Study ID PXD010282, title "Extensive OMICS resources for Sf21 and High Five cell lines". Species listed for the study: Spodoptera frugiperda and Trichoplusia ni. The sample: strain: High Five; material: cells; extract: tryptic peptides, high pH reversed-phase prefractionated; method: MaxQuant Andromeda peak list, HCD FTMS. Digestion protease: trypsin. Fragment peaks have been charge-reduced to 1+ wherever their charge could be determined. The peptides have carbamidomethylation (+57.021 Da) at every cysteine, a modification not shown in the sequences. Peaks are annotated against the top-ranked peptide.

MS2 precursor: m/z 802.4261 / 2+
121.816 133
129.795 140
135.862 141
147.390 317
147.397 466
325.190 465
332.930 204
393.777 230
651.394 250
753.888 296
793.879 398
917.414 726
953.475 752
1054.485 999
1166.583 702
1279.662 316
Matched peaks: 953.48 y8 | 1166.58 y10 | 325.19 b3 | 1279.66 y11 | 651.39 b6
Candidate peptides: {"NPILNVHIDQSPEK": 0.60}
Precursor neutral mass: 1602.838 Da